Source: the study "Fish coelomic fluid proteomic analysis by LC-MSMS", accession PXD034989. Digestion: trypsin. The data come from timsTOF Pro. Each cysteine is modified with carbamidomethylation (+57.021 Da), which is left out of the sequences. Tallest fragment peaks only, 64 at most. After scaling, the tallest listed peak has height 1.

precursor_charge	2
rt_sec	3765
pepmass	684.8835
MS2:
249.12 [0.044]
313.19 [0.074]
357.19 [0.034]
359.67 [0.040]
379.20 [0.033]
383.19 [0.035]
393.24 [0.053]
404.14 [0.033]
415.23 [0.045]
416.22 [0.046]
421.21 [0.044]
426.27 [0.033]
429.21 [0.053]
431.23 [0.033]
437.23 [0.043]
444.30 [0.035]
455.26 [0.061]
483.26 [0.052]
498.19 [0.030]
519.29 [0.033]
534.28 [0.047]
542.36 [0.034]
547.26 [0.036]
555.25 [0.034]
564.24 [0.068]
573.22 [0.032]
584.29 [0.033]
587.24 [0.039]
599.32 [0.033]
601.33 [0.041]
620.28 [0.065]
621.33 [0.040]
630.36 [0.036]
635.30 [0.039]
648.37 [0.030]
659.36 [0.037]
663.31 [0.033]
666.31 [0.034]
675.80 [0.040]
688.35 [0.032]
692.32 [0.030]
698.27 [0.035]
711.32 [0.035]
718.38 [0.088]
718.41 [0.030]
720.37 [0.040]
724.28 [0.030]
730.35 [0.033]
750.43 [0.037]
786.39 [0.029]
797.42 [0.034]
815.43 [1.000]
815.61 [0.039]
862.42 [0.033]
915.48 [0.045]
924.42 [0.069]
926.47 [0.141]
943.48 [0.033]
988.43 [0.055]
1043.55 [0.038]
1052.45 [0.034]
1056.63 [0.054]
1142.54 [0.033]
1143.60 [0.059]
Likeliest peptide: VVNLQPPELTMK
Confidence: 99%
Molecular formula: C61H105N15O18S
Calculated mass: 1367.7483 Da
Precursor mass error: +3.0 ppm
Explained intensity: 42%
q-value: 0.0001
Neutral mass: 1367.752 Da
Residues whose order the peaks leave open: V1-N3, E8-L9, T10-K12
Assignments: b3 (313.19); y3 (379.20); b4 (426.27); internal VNLQ (455.26); y5 (621.33); y6 (718.38); y7-H2O (797.42); y7 (815.43); y8-NH3 (926.47); y8 (943.48)